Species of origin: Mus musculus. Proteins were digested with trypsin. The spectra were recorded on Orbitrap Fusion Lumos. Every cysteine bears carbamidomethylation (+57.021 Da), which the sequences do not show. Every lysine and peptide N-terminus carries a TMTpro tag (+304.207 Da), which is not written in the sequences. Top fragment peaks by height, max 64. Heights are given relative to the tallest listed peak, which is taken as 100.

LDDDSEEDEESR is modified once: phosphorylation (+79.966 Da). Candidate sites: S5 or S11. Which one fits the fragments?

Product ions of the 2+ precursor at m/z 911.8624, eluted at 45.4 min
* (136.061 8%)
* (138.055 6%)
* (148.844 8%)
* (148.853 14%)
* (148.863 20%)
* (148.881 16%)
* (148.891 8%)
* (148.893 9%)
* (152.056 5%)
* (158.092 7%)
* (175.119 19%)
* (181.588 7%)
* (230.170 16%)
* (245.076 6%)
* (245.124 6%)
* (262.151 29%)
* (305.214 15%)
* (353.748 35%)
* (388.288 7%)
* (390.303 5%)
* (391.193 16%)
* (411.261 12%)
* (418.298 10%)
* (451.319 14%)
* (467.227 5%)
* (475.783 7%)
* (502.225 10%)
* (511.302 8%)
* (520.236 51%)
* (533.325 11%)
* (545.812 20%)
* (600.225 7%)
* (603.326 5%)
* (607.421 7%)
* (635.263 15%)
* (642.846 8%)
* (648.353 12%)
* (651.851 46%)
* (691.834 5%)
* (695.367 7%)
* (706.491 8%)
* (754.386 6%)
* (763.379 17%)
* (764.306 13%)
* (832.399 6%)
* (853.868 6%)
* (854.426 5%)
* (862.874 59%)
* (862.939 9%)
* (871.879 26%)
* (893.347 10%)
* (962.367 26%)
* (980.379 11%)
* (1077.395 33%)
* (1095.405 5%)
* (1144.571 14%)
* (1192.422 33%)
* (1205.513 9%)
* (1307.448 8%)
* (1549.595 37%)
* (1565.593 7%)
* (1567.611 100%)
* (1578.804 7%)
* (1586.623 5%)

It is S5, and not S11, that fits y2 at 262.151, y3 at 391.193 and y4 at 520.236. The modified residue is S5: LDDDS(ph)EEDEESR.

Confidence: 0.99
Ions assigned: 158.092 y1-NH3; 175.119 y1; 245.076 internal ED; 245.124 y2-NH3; 262.151 y2; 305.214 tag ion; 390.303 a1; 391.193 y3; 418.298 b1; 502.225 y4-H2O; 520.236 y4; 533.325 b2; 635.263 y5; 648.353 b3; 763.379 b4; 764.306 y6; 832.399 b5-H3PO4; 862.874 precursor-H3PO4 2+; 893.347 y7; 962.367 y8-H3PO4; 1077.395 y9-H3PO4; 1192.422 y10-H3PO4; 1205.513 b8-H3PO4; 1307.448 y11-H3PO4